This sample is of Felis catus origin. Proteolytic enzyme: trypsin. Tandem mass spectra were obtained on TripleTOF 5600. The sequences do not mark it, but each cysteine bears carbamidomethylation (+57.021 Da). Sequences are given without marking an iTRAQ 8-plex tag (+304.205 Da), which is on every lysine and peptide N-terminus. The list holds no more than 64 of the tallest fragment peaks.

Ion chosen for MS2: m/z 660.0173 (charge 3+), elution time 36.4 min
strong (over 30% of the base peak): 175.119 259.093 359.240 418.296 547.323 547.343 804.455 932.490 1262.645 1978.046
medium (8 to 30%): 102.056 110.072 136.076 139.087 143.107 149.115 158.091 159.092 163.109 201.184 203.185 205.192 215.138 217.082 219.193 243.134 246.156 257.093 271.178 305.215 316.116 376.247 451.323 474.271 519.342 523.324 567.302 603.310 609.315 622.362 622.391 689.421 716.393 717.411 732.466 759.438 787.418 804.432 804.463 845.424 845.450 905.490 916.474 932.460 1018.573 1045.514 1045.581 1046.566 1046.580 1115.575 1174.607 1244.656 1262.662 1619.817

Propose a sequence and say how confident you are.
LRDDELSELEDALR 99%

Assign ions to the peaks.
y1: 175.12
y3: 359.24
y4: 474.27
y5: 603.31
y6: 716.39
y7: 845.42
y8: 932.46
y10: 1174.61
b1: 418.30
b3: 689.42
b4: 804.46
b6: 1046.58
b7^2: 567.30
b8: 1262.65
b11: 1619.82
y1-17: 158.09
y2-17: 271.18
b4-17: 787.42
b5-17: 916.47
b8-18: 1244.66
prec: 1978.05
int EL-28: 215.14
int SE: 217.08
int EL: 243.13
int EDA: 316.12
imm(E): 102.06
cleaved tag: 305.22

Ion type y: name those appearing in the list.
y1, y3, y4, y5, y6, y7, y8 and y10.

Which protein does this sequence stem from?
Tumor necrosis factor receptor type 1-associated DEATH domain protein (TRADD, A0ABI7W9V1), residues 214 to 227.

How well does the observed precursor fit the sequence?
Error -1.1 ppm vs. calculated m/z 660.0180.

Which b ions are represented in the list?
b1, b3, b4, b6, b7, b8 and b11.